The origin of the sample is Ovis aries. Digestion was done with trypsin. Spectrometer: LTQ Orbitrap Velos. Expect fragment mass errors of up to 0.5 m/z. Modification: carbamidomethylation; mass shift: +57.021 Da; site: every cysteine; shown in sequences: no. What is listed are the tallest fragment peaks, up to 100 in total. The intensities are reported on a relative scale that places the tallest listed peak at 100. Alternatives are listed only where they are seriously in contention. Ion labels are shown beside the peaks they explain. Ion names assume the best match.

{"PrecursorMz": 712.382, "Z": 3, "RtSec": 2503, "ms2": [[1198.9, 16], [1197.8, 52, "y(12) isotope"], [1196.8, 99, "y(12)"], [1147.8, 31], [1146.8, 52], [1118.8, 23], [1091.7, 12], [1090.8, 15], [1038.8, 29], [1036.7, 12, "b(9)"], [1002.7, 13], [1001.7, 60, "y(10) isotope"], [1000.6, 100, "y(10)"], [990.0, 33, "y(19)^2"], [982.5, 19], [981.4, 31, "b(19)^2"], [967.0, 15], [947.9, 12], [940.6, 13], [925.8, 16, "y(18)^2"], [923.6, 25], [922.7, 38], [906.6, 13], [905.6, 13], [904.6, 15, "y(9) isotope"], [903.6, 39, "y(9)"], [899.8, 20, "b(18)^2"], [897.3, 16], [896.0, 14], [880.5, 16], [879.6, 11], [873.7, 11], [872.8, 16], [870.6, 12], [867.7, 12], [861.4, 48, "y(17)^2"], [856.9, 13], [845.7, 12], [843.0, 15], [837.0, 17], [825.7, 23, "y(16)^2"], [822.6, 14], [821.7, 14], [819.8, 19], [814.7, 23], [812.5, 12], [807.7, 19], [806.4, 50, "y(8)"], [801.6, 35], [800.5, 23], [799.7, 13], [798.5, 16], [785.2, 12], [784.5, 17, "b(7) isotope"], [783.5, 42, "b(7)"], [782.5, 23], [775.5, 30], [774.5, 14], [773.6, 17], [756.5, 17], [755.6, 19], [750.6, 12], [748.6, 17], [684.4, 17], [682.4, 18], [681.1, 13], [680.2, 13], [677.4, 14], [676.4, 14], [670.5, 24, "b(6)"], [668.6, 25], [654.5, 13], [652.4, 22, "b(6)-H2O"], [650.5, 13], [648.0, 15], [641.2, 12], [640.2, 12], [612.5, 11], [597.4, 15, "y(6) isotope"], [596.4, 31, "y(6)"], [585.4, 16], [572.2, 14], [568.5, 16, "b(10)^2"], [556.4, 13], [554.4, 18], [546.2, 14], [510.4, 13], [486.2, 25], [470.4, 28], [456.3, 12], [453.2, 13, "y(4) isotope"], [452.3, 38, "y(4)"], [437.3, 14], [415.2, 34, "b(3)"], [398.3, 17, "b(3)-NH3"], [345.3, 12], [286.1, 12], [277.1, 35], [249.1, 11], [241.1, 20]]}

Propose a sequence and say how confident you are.
REEAPSLRPVPPPISGGGYR
Estimated probability: 0.99
Alternative assignments: n/a